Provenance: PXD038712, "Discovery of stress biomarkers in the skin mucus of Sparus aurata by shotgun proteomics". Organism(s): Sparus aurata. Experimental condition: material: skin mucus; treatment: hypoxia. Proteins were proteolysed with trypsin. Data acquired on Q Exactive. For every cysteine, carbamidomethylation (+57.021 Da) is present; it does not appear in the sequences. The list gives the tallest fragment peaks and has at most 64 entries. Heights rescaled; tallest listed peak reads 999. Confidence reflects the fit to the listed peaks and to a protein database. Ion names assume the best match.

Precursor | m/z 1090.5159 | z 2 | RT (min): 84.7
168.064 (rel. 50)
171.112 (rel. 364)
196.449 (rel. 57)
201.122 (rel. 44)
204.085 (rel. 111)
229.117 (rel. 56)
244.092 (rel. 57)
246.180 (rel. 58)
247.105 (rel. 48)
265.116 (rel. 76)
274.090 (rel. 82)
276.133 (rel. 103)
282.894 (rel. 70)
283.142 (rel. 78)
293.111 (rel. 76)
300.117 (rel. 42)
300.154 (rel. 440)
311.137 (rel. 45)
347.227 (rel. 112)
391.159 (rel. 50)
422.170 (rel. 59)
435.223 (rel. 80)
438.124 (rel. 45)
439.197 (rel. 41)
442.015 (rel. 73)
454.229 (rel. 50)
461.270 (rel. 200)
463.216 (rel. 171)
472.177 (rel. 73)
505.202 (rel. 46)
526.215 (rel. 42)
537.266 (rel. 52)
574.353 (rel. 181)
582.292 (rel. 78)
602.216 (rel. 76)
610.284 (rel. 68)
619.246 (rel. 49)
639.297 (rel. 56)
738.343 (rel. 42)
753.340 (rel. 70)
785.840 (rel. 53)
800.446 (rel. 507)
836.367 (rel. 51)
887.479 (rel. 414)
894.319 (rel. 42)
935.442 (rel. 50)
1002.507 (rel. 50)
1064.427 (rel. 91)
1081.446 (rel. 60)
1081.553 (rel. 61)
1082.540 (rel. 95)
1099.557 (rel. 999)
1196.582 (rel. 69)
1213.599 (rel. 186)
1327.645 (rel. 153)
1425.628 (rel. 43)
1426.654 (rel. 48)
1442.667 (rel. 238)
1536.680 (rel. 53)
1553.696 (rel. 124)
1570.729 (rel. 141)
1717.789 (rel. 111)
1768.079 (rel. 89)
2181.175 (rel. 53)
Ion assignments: 171.11 b2 | 201.12 internal-TV | 229.12 internal-VE | 244.09 internal-QD | 246.18 y2 | 265.12 internal-EY-CO | 276.13 internal-FQ | 283.14 internal-YF-CO | 293.11 internal-EY | 300.12 internal-PDS | 300.15 b3 | 311.14 internal-YF | 347.23 y3 | 391.16 internal-FQD | 435.22 a4 | 439.20 internal-YFQ | 454.23 internal-PELN | 461.27 y4 | 463.22 b4 | 472.18 internal-QDNN | 505.20 internal-FQDN | 526.22 internal-PDSPE | 574.35 y5 | 582.29 a5 | 610.28 b5 | 639.30 internal-PDSPEL | 738.34 b6 | 800.45 y7 | 887.48 y8 | 1002.51 y9 | 1064.43 b9-NH3 | 1081.45 b9 | 1081.55 y10-H2O | 1082.54 y10-NH3 | 1099.56 y10 | 1196.58 y11-NH3 | 1213.60 y11 | 1327.65 y12 | 1442.67 y13 | 1553.70 y14-NH3 | 1570.73 y14 | 1717.79 y15
Top hit: AVEYFQDNNPDSPELNTVK 99%
Modifications: none | Matched intensity: 82% | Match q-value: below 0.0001 | Protein match: Exocyst complex component 7 (EXOC7, A0A671XPM6) | Protein positions: 122-140 | Species: Sparus aurata | Neutral mass: 2179.017 Da